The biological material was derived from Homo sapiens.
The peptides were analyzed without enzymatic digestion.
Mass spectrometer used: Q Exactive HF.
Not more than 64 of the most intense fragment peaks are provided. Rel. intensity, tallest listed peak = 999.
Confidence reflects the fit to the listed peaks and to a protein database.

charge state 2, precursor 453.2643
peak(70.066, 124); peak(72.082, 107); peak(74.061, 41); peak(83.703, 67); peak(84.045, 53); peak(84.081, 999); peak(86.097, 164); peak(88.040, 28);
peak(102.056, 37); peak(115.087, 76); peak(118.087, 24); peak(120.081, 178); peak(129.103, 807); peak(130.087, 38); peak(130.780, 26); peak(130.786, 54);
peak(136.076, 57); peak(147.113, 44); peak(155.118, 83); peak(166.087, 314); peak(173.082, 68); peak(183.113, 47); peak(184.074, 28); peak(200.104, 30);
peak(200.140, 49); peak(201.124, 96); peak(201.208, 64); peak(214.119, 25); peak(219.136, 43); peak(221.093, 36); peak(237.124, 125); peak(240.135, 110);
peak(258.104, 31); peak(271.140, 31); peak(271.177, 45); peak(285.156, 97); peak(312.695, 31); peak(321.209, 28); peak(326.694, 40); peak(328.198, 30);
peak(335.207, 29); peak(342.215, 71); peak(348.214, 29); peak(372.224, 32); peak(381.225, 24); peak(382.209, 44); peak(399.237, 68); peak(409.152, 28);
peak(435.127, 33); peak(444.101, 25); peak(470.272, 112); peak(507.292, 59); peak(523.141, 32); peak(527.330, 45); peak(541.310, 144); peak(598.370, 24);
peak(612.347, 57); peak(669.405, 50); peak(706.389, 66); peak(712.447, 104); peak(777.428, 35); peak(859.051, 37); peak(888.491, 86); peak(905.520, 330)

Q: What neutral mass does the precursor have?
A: 904.514 Da. Working: subtract the proton mass 1.00728 from the m/z, then multiply by 2.

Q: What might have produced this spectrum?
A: KAAQKAAAF
Assignment confidence: confident, 99%

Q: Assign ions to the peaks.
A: 84.081 Imm-K-NH3; 905.520 p; 166.087 y_1; 120.081 Imm-F; 237.124 y_2; 342.215 internal KAAA; 399.237 b_4; 706.389 y_7; 507.292 y_5; 84.045 Imm-Q-NH3; 669.405 b_7; 200.140 b_2; 183.113 b_2-NH3; 527.330 b_5; 271.177 b_3; 382.209 b_4-NH3; 326.694 b_7-NH3++; 777.428 y_8; 271.140 internal AAQ; 328.198 internal AQK; 335.207 b_7++; 214.119 internal AAA; 598.370 b_6; 381.225 b_4-H2O

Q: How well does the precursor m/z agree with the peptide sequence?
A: The calculated m/z comes out at 453.2638, for an error of +1.1 ppm.

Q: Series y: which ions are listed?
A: y1, y2, y5, y7 and y8.